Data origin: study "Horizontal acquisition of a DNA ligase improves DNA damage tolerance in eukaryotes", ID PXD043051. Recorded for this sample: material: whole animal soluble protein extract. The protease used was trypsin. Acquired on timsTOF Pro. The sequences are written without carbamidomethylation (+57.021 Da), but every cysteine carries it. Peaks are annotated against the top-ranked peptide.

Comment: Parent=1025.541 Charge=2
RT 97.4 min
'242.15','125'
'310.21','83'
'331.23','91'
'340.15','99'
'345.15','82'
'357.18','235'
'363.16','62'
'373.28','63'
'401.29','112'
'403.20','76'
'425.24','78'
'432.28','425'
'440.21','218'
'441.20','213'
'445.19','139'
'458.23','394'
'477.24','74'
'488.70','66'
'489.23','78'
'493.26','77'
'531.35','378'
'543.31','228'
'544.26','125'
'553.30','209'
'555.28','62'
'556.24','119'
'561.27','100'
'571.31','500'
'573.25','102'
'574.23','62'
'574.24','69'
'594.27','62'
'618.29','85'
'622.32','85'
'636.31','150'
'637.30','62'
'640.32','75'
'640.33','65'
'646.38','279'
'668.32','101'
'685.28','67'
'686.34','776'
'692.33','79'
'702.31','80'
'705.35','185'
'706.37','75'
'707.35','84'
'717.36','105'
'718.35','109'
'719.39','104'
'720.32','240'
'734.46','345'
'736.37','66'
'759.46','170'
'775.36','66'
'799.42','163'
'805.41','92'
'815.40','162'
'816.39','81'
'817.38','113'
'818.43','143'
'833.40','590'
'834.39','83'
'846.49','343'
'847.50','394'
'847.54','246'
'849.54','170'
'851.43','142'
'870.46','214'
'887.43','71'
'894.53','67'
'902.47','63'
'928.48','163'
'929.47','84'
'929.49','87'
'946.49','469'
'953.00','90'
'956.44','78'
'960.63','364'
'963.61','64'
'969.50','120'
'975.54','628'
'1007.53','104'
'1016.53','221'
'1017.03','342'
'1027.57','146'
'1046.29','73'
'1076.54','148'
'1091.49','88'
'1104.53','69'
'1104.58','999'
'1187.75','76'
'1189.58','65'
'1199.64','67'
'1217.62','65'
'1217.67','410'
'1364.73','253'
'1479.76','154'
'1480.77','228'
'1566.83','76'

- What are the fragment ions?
  242.15 [b2]; 331.23 [y3]; 340.15 [b3-NH3]; 357.18 [b3]; 432.28 [y4]; 440.21 [b4-H2O]; 441.20 [b4-NH3]; 445.19 [DTLD internal]; 458.23 [b4]; 531.35 [y5]; 543.31 [a5]; 553.30 [b5-H2O]; 571.31 [b5]; 646.38 [y6]; 668.32 [b6-H2O]; 686.34 [b6]; 759.46 [y7]; 805.41 [a7]; 815.40 [b7-H2O]; 816.39 [b7-NH3]; 833.40 [b7]; 846.49 [y8]; 928.48 [b8-H2O]; 929.47 [b8-NH3]; 946.49 [b8]; 975.54 [y9]; 1016.53 [p-H2O++]; 1017.03 [p-NH3++]; 1104.58 [y10]; 1199.64 [y11-H2O]; 1217.67 [y11]; 1364.73 [y12]; 1479.76 [y13]; 1480.77 [y13 iso1]

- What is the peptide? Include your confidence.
  LQDTLDFIEESIDVTLAK (prob. 0.99)
Probably mixed in: VFSSASGVEQVLLGLYIIR/2 at m/z 1026.08, with 401.29 [y3]; 734.46 [y6]; 847.54 [y7]; 960.63 [y8]; 1187.75 [y10]